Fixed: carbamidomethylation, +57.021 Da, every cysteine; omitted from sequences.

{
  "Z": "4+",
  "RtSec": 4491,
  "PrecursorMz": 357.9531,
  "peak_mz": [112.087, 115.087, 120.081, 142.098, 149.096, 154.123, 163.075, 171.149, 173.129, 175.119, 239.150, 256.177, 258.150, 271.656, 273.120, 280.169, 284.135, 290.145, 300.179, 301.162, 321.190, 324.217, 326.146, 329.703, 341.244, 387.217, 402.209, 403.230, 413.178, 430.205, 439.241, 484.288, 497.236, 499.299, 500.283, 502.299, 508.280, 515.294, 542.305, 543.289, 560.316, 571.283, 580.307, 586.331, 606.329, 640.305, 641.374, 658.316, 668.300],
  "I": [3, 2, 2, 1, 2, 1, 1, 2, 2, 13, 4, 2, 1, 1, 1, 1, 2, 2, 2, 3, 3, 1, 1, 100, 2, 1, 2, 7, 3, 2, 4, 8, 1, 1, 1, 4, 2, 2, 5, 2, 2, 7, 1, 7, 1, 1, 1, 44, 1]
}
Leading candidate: LSGREIDVRIDR (leaning) / ISGREIDVRLDR (doubtful)
Observed mass: 1427.783 Da
Explained peaks for the first candidate: 112.09 is Imm-R-17 | 173.13 is a2 | 175.12 is y1 | 256.18 is int. VR | 271.66 is y4-17^2 | 273.12 is y2-17 | 280.17 is y4^2 | 290.15 is y2 | 301.16 is int. SGR | 321.19 is y5-17^2 | 329.70 is y5^2 | 387.22 is y6^2 | 403.23 is y3 | 430.21 is int. SGRE | 439.24 is y11^3 | 484.29 is int. IDVR | 508.28 is y8^2 | 515.29 is a5 | 542.31 is y4-17 | 543.29 is b5 | 586.33 is y9^2 | 606.33 is y10-17^2 | 641.37 is y5-17

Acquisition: Sample from Homo sapiens. Sample details: material: T lymphocyte nuclei; silac mix: resting vs IL-2 stimulated 5 min. Digest: trypsin. Fragmented by HCD.